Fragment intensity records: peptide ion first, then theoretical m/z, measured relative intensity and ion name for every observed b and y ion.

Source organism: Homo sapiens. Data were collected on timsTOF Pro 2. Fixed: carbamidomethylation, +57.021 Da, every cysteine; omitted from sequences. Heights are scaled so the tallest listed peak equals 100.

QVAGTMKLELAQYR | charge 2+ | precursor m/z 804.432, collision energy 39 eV
338.182 [100] [y2]
466.241 [82] [y3]
1020.584 [74] [y8]
650.362 [68] [y5]
537.278 [65] [y4]
1252.672 [59] [y10]
1309.693 [50] [y11]
1151.624 [46] [y9]
958.503 [41] [b9]
1380.730 [41] [y12]
716.376 [27] [b7]
892.489 [19] [y7]
779.405 [16] [y6]

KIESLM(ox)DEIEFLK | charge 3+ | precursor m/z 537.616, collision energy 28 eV
778.435 [100] [y6]
536.308 [95] [y4]
649.392 [93] [y5]
571.345 [88] [b5]
893.461 [87] [y7]
371.229 [79] [b3]
260.197 [54] [y2]
602.792 [46] [b10^2]
520.752 [42] [y8^2]
676.326 [41] [b11^2]
962.450 [39] [b8]
417.207 [38] [b7^2]
481.729 [38] [b8^2]
458.261 [34] [b4]
833.407 [31] [b7]
1040.497 [29] [y8]
685.331 [29] [y11^2]
718.380 [21] [b6]
407.265 [18] [y3]
1075.534 [18] [b9]
1204.577 [6] [b10]
1351.645 [6] [b11]

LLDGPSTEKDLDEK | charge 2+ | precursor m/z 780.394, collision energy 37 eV
276.155 [100] [y2]
1218.585 [89] [y11]
977.479 [84] [y8]
504.266 [52] [y4]
684.356 [51] [b7]
1056.521 [51] [b10]
1333.612 [49] [y12]
1161.563 [40] [y10]
941.494 [39] [b9]
342.202 [30] [b3]
1169.605 [29] [b11]
1064.511 [26] [y9]
1284.632 [15] [b12]

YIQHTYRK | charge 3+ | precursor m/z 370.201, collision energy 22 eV
567.325 [100] [y4]
704.384 [69] [y5]
473.267 [53] [y7^2]
416.725 [36] [y6^2]
832.442 [34] [y6]
352.696 [30] [y5^2]
466.277 [27] [y3]
303.214 [16] [y2]
322.164 [15] [b5^2]

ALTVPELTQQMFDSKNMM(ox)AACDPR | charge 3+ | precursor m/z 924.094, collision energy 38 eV
1193.518 [100] [y20^2]
385.245 [93] [b4]
286.176 [78] [b3]
272.172 [63] [y2]
1293.576 [49] [y22^2]
1250.055 [49] [b22^2]
706.292 [46] [y12^2]
1243.053 [45] [y21^2]
648.778 [45] [y11^2]
1023.929 [41] [y17^2]
482.297 [39] [b5]
967.379 [37] [y8]
541.215 [36] [y9^2]
1080.471 [36] [y18^2]
825.472 [35] [b8]
909.375 [32] [y15^2]
1081.589 [30] [b10]
1144.992 [26] [y19^2]
724.424 [23] [b7]
689.304 [18] [y6]
611.340 [17] [b6]
973.405 [16] [y16^2]
547.229 [16] [y4]
953.530 [14] [b9]
1081.422 [7] [y9]

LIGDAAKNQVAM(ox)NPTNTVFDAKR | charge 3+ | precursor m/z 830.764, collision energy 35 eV
911.495 [100] [b9]
489.278 [94] [y4]
574.807 [86] [y10^2]
636.346 [86] [y5]
735.415 [78] [y6]
1081.600 [69] [b11]
669.393 [61] [b7]
1051.553 [42] [y9]
836.462 [34] [y7]
790.398 [20] [y14^2]
1132.558 [16] [y21^2]

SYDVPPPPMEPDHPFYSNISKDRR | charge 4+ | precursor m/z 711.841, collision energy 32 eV
691.862 [100] [y11^2]
366.130 [97] [b3]
331.220 [75] [y2]
465.198 [75] [b4]
930.953 [72] [y15^2]
1045.000 [59] [y17^2]
562.251 [55] [b5]
760.392 [51] [y12^2]
853.409 [49] [b8]
1093.526 [46] [y18^2]
643.336 [43] [y10^2]
251.103 [43] [b2]
888.501 [42] [y7]
569.802 [40] [y9^2]
1257.568 [40] [b22^2]
659.304 [38] [b6]
1142.052 [38] [y19^2]
866.432 [37] [y14^2]
935.411 [25] [b16^2]

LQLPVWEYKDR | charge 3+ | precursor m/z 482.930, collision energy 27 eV
896.426 [100] [y6]
603.319 [79] [y9^2]
546.777 [77] [y8^2]
448.717 [43] [y6^2]
452.287 [33] [b4]
581.304 [29] [y4]
737.434 [29] [b6]
710.347 [19] [y5]
418.241 [17] [y3]
1092.547 [17] [y8]
995.495 [5] [y7]